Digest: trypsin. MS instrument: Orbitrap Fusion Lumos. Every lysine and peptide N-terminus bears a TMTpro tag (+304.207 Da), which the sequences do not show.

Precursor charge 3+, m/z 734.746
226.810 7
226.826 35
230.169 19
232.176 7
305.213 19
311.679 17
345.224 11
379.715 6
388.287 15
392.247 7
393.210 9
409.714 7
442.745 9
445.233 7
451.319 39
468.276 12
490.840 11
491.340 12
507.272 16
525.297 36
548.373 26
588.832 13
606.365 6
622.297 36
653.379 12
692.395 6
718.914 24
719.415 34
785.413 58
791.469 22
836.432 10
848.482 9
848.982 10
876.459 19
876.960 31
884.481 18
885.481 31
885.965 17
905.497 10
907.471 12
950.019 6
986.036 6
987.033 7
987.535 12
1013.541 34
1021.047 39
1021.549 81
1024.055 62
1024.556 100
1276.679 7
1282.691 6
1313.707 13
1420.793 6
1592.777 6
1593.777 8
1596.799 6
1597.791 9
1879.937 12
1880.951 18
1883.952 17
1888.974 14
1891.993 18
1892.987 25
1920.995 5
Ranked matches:
1. SN[+0.9840]DITALRPYLSDK (fair)
Peaks accounted for: 305.21: tag ion, 392.25: b1, 451.32: y1, 507.27: b2, 588.83: b8²⁺, 622.30: b3, 653.38: y3, 836.43: b5, 848.48: y12²⁺, 848.98: y12²⁺ isotope, 876.46: b13²⁺, 876.96: b13²⁺ isotope, 907.47: b6